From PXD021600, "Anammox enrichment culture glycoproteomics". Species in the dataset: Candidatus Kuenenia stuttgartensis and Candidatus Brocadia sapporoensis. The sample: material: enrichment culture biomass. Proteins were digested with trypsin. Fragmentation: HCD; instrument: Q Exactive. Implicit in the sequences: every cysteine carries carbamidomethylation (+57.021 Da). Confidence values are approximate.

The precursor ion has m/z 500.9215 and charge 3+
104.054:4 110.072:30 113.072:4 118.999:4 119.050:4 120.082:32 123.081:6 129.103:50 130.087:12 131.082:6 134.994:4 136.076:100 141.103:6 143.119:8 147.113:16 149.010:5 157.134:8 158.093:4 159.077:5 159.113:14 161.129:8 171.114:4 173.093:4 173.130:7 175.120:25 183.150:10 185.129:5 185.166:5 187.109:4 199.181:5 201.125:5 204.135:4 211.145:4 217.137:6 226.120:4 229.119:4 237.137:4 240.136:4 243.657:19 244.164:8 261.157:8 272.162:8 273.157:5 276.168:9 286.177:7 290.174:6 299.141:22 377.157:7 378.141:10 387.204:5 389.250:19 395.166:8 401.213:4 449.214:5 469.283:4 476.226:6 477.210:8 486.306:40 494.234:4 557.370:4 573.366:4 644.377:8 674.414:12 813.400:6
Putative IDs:
1. QEHVFSEGTPLTR (very strong)
Modifications: none
Formula: C65H101N19O22
Theoretical neutral mass: 1499.7369 Da
Mass error: +3.9 ppm
Cleavages seen: 7 of 12
From protein: Nitrogen regulatory protein P-II-like protein (nrp_4, A0A2C9CKK6)
Protein's organism: Kuenenia stuttgartiensis
Annotated peaks: 175.120 (y1); 276.168 (y2); 389.250 (y3); 486.306 (y4); 243.657 (y4^2); 644.377 (y6); 395.166 (b3); 494.234 (b4); 158.093 (y1-NH3); 469.283 (y4-NH3); 377.157 (b3-H2O); 378.141 (b3-NH3); 476.226 (b4-H2O); 477.210 (b4-NH3); 110.072 (immonium H); 120.082 (immonium F)